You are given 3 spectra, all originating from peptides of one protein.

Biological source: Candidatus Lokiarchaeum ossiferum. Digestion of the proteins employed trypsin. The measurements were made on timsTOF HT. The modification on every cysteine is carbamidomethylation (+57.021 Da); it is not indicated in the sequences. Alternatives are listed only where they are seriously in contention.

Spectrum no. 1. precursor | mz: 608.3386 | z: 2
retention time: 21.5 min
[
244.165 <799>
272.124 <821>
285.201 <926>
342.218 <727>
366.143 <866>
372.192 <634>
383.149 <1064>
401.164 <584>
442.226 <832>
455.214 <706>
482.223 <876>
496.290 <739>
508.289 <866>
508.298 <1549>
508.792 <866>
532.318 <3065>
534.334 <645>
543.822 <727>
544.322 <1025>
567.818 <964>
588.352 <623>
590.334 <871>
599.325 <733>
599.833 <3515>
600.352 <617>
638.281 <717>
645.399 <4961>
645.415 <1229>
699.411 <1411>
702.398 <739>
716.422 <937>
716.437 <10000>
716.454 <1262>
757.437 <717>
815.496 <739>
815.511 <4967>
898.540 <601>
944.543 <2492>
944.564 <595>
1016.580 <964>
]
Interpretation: EAAEVALQTRK
Estimated confidence: 0.99
Peaks accounted for:
[
244.165 <799> n/a
272.124 <821> b3
285.201 <926> y2-H2O
342.218 <727> n/a
366.143 <866> n/a
372.192 <634> n/a
383.149 <1064> b4-H2O
401.164 <584> b4
442.226 <832> n/a
455.214 <706> n/a
482.223 <876> b5-H2O
496.290 <739> n/a
508.289 <866> n/a
508.298 <1549> y9++
508.792 <866> n/a
532.318 <3065> y4
534.334 <645> n/a
543.822 <727> y10++
544.322 <1025> n/a
567.818 <964> n/a
588.352 <623> n/a
590.334 <871> n/a
599.325 <733> parent-H2O++
599.833 <3515> parent-NH3++
600.352 <617> n/a
638.281 <717> n/a
645.399 <4961> y5
645.415 <1229> n/a
699.411 <1411> y6-NH3
702.398 <739> n/a
716.422 <937> n/a
716.437 <10000> y6
716.454 <1262> n/a
757.437 <717> n/a
815.496 <739> n/a
815.511 <4967> y7
898.540 <601> n/a
944.543 <2492> y8
944.564 <595> n/a
1016.580 <964> n/a
]

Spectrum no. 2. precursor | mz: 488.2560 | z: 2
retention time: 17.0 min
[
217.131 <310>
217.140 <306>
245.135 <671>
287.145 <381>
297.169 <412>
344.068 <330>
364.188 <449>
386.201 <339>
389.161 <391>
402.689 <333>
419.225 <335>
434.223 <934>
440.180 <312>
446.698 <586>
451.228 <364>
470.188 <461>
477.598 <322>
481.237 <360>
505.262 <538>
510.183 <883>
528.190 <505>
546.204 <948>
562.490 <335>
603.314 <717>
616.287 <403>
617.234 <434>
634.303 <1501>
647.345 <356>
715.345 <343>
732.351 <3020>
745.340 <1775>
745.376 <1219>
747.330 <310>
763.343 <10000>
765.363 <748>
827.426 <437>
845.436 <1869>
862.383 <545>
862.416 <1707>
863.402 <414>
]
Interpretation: LVEEASEAK
Estimated confidence: 0.99
Peaks accounted for:
[
217.131 <310> n/a
217.140 <306> n/a
245.135 <671> n/a
287.145 <381> n/a
297.169 <412> n/a
344.068 <330> n/a
364.188 <449> n/a
386.201 <339> n/a
389.161 <391> n/a
402.689 <333> n/a
419.225 <335> n/a
434.223 <934> y4
440.180 <312> n/a
446.698 <586> n/a
451.228 <364> n/a
470.188 <461> n/a
477.598 <322> n/a
481.237 <360> n/a
505.262 <538> y5
510.183 <883> n/a
528.190 <505> n/a
546.204 <948> n/a
562.490 <335> n/a
603.314 <717> n/a
616.287 <403> y6-H2O
617.234 <434> n/a
634.303 <1501> y6
647.345 <356> n/a
715.345 <343> n/a
732.351 <3020> n/a
745.340 <1775> y7-H2O
745.376 <1219> n/a
747.330 <310> n/a
763.343 <10000> y7
765.363 <748> n/a
827.426 <437> n/a
845.436 <1869> n/a
862.383 <545> n/a
862.416 <1707> y8
863.402 <414> n/a
]

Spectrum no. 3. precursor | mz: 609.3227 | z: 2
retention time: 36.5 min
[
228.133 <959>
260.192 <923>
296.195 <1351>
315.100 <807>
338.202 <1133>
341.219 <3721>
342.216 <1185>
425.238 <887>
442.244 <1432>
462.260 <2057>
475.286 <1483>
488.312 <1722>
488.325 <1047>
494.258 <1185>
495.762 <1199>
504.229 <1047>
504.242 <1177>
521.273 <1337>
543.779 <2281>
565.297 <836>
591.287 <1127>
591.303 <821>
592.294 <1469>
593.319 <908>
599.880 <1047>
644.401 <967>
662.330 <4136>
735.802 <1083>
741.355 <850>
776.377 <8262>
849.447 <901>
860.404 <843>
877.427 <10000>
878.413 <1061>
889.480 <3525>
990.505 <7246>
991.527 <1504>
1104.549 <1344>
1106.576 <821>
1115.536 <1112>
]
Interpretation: LNLTNAESDLK
Estimated confidence: 0.99
Peaks accounted for:
[
228.133 <959> b2
260.192 <923> y2
296.195 <1351> n/a
315.100 <807> n/a
338.202 <1133> n/a
341.219 <3721> b3
342.216 <1185> n/a
425.238 <887> b4-NH3
442.244 <1432> n/a
462.260 <2057> y4
475.286 <1483> n/a
488.312 <1722> n/a
488.325 <1047> n/a
494.258 <1185> n/a
495.762 <1199> y9++
504.229 <1047> n/a
504.242 <1177> n/a
521.273 <1337> n/a
543.779 <2281> y10-H2O++
565.297 <836> n/a
591.287 <1127> n/a
591.303 <821> y5
592.294 <1469> n/a
593.319 <908> n/a
599.880 <1047> n/a
644.401 <967> n/a
662.330 <4136> y6
735.802 <1083> n/a
741.355 <850> n/a
776.377 <8262> y7
849.447 <901> n/a
860.404 <843> y8-NH3
877.427 <10000> y8
878.413 <1061> n/a
889.480 <3525> n/a
990.505 <7246> y9
991.527 <1504> n/a
1104.549 <1344> y10
1106.576 <821> n/a
1115.536 <1112> n/a
]

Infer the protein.
Chromosome partition protein Smc (NEF87_001192, A0ABY6HPT7).

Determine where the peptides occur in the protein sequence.
LVEEASEAK (1080-1088), LNLTNAESDLK (1114-1124), EAAEVALQTRK (1138-1148).

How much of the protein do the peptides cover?
31 of 1260 residues; coverage 2%.